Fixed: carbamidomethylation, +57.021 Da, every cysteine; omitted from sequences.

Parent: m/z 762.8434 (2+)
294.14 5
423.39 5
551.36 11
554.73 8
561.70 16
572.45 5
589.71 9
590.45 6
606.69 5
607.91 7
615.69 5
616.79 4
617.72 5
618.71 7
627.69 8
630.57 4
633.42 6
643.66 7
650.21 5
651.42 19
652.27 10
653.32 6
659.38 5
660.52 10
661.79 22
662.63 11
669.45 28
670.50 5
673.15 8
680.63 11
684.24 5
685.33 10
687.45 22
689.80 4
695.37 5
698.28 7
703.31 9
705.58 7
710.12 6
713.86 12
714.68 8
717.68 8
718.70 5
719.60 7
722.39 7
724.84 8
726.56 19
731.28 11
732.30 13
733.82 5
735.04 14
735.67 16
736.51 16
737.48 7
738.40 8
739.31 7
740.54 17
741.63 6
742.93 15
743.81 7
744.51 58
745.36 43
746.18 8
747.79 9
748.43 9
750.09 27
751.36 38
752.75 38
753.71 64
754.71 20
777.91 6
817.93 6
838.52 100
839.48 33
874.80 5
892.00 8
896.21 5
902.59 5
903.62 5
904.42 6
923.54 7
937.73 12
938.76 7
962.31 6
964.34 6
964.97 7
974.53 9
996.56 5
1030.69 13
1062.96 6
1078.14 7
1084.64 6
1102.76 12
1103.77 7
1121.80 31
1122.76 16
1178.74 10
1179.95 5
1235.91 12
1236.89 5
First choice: DSSGGPSVSAEGAEFK 99%
PTMs: none
Molecular formula: C63H97N17O27
Monoisotopic mass: 1523.6740 Da
Precursor mass error: -1.1 ppm
Intensity explained: 37%
Bond coverage: 9 of 15
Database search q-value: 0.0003
Source protein: Peptide-methionine (R)-S-oxide reductase (SELMODRAFT_424211, D8SP61)
Taxon: Selaginella moellendorffii
Residues whose order the peaks leave open: D1-S3, P6-S7, G12-A13, E14-K16
Fragment assignments: 838.52 -> y8 | 753.71 -> precursor-H2O++ | 751.36 -> y7 | 839.48 -> y8 13C | 1121.80 -> y11 | 669.45 -> b8-H2O | 687.45 -> b8 | 1122.76 -> y11 13C | 561.70 -> y11++ | 937.73 -> y9 | 1102.76 -> b13 | 1235.91 -> y13 | 551.36 -> y5 | 680.63 -> y6 | 1178.74 -> y12 | 974.53 -> b11 | 938.76 -> y9 13C | 1084.64 -> b13-H2O | 1236.89 -> y13 13C | 423.39 -> y3 | 670.50 -> b8-H2O 13C

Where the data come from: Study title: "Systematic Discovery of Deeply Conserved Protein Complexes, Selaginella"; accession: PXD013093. Organism: Selaginella moellendorffii. Sample conditions: run type: fraction series; material: green tissue; extract: native protein extract, size exclusion chromatography; fraction: SEC fraction 30. The proteins underwent trypsin digestion. The instrument used was Orbitrap Fusion Lumos. MS2 resolution: low (0.5 m/z tolerance).